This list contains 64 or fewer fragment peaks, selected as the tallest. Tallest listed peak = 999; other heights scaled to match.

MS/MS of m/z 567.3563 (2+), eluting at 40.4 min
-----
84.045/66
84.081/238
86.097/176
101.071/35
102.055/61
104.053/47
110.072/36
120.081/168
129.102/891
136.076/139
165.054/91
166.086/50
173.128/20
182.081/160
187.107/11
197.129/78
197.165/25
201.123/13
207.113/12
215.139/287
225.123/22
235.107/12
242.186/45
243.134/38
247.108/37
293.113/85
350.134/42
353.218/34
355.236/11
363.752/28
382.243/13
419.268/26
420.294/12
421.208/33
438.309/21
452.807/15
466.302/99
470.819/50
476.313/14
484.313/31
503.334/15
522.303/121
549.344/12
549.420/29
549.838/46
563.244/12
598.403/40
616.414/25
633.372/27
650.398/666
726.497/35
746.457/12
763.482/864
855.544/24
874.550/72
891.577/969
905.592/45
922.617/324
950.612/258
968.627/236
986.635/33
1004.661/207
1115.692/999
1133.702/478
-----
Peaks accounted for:
y1+ +F 166.09
y4+ +RSL 522.30
y5+ +K 650.40
y6+ +I 763.48
y6++ 382.24
y7+ +K 891.58
y8+ +L 1004.66
b2+ +EL 243.13
b4+ +KI 484.31
b7+ +KRS 855.54
b8+ +L 968.63
y5-NH3+ 633.37
y6-NH3+ 746.46
y7-NH3+ 874.55
b2-H2O+ 225.12
b3-H2O+ 353.22
b4-H2O+ 466.30
b7-H2O++ 419.27
b8-H2O+ 950.61
a1+ 102.06
a2+ 215.14
parent+ 1133.70
internal-SL-CO 173.13
internal-SL 201.12
internal-LK 242.19
imm(E-H2O) 84.05
imm(K-NH3) 84.08
imm(L/I) 86.10
imm(F) 120.08
Best match: ELKIKRSLF (prob. 0.99)
Modified residues: none
Precursor mass error: +1.1 ppm
Intensity explained: 60%
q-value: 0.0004

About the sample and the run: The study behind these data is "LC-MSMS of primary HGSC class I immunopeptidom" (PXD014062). The sample under study is from Homo sapiens. The sample: material: ovarian tumor tissue; clinical group: high-grade serous ovarian carcinoma; extract: MHC class I immunoprecipitated peptides (W6/32). No protease digestion was performed before the peptides were measured. Spectrometer: Q Exactive HF.